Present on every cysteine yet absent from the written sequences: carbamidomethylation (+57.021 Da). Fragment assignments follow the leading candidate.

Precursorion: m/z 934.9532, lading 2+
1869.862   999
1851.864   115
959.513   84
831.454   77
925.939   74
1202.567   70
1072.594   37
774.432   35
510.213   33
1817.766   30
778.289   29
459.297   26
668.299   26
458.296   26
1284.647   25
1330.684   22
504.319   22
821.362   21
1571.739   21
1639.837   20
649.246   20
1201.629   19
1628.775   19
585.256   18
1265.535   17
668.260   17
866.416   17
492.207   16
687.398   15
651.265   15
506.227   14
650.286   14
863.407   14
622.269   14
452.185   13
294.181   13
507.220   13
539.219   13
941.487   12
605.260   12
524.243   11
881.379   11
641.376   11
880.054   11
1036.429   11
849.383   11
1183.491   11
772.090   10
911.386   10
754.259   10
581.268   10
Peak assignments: 458.30 -> y4; 687.40 -> y6 +QT; 774.43 -> y7 +S; 831.45 -> y8 +G; 959.51 -> y9 +Q; 1072.59 -> y10 +I; 1201.63 -> y11 +E; 1330.68 -> y12 +E; 649.25 -> b6-H2O; 778.29 -> b7-H2O; 925.94 -> precursor-NH3²⁺
Candidates:
1. TDASYEEIQGSQTPTLK isolated at M+1, probable
Mods: none
Monoisotopic mass: 1866.8847 Da
Explained intensity: 20%
Cleavages seen: 8 of 16
Neutral mass: 1867.892 Da (M+1 peak)
Order not fixed by the main ion series: T1-Y5, Q12-T13, P14-K17
Looks chimeric with: GPSGPQGSPGPECISDSLK/2 at m/z 935.44, with 524.24 -> b6; 581.27 -> b7; 668.30 -> b8; 1202.57 -> y11; 1571.74 -> y15

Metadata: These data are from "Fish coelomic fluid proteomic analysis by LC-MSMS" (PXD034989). enzyme=trypsin. The instrument in this experiment was timsTOF Pro.